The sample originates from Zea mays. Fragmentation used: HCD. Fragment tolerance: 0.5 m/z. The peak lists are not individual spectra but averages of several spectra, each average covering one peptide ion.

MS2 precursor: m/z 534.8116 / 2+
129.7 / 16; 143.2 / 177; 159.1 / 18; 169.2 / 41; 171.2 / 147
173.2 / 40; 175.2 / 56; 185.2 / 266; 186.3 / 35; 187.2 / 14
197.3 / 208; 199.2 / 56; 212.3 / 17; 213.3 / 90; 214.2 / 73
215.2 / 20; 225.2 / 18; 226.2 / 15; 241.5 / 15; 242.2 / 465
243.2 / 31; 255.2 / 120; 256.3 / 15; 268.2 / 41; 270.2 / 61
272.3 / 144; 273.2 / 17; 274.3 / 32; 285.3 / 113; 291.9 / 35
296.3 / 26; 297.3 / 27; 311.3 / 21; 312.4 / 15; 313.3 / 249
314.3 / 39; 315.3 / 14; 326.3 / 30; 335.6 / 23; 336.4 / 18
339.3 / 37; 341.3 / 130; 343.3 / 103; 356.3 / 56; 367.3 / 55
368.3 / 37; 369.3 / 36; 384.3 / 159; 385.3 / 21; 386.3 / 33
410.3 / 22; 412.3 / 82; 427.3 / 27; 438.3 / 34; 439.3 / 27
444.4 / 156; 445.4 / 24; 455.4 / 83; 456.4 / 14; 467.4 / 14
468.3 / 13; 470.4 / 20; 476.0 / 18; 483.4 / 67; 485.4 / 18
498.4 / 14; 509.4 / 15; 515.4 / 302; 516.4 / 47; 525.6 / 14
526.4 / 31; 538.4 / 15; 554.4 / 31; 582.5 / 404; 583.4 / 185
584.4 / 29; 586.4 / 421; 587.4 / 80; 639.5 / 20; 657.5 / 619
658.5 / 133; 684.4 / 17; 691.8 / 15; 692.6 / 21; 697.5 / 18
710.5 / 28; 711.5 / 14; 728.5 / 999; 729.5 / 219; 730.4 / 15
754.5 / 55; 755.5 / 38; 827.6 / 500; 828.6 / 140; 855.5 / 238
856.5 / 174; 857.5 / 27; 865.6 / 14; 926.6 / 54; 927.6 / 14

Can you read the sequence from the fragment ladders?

The precursor, m/z 534.8116 with charge state 2+, has neutral mass 1067.609 Da.

Reading from the C-terminal end, the y series starts at water plus a proton (19.018):
y1 175.2: +156.2 = R
y2 272.3: +97.1 = P
y3 343.3: +71.0 = A
y4 444.4: +101.1 = T
y5 515.4: +71.0 = A
y6 586.4: +71.0 = A
y7 657.5: +71.1 = A
y8 728.5: +71.0 = A
y9 827.6: +99.1 = V
y10 926.6: +99.0 = V
The last y ion falls 142.0 short of MH+, which corresponds to perhaps A + A

b series, N-terminal end first, starting from the mass of a proton (1.007):
b2 143.2: +142.2 = perhaps A + A
b3 242.2: +99.0 = V
b4 341.3: +99.1 = V
b5 412.3: +71.0 = A
b6 483.4: +71.1 = A
b7 554.4: +71.0 = A

These singly charged ions give only part of the sequence: [gap 142.2]VVAAAATAPR.

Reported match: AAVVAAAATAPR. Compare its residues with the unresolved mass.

AA weighs 142.074, for the gap of 142.2.
The peptide's calculated mass is 1067.609 Da.

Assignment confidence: 99%
Identified fragments: b2 = 143.2, y1 = 175.2, b3 = 242.2, y2-NH3 = 255.2, y2 = 272.3, a4 = 313.3, y3-NH3 = 326.3, b4 = 341.3, y3 = 343.3, a5 = 384.3, b5 = 412.3, y4-NH3 = 427.3, y4 = 444.4, y4 iso1 = 445.4, b6 = 483.4, y5 = 515.4, y5 iso1 = 516.4, b7 = 554.4, y6 = 586.4, y6 iso1 = 587.4, y7-H2O = 639.5, y7 = 657.5, y7 iso1 = 658.5, y8-H2O = 710.5, y8 = 728.5, y8 iso1 = 729.5, y9 = 827.6, y9 iso1 = 828.6, y10 = 926.6, y10 iso1 = 927.6